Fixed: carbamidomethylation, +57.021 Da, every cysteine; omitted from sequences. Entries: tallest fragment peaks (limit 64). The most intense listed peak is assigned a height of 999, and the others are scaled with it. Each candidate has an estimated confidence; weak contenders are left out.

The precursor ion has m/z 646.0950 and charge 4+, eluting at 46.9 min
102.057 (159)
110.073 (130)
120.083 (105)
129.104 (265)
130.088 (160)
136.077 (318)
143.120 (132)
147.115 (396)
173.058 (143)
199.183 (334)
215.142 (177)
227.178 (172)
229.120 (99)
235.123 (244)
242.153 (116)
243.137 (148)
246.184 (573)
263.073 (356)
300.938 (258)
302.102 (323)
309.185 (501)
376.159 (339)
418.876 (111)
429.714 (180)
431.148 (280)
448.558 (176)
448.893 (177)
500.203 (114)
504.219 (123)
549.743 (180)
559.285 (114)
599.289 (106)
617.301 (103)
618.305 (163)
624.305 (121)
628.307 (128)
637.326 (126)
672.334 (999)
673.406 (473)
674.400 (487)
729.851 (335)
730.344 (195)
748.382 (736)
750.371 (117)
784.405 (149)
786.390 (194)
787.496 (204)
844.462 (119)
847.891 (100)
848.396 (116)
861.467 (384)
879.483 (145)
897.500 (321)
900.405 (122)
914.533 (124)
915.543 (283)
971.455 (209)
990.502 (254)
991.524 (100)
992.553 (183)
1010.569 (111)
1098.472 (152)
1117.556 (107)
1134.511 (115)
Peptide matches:
1. IIPHVYSSIIDPETGDTRPEDVK (confidence 0.90)
PTMs: none
Molecular formula: C114H181N29O39
Explained intensity: 37%
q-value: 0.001
Protein match: KDGP aldolase family protein (RAK27_10195, A0AAW9K5T9)
Location: 213-235
Organism: Carnobacterium maltaromaticum
What each peak is:
- 102.057: imm. E
- 110.073: imm. H
- 129.104: y1-H2O
- 130.088: y1-NH3
- 136.077: imm. Y
- 147.115: y1
- 199.183: a2
- 227.178: b2
- 246.184: y2
- 448.558: y12+++
- 448.893: y12+++ M+1
- 500.203: internal PETGD
- 559.285: y10++
- 672.334: y12++
- 729.851: y13++
- 786.390: y14++
- 844.462: y7
- 879.483: b8-H2O
- 897.500: b8
- 1117.556: y10

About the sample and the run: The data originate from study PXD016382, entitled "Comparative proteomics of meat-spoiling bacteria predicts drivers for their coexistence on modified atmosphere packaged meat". Sample details: material: bacterial cells; medium: meat simulation medium; time: exponential growth phase. Proteolysis was carried out with trypsin. Instrument used: Q Exactive HF-X. Fragmentation used: HCD.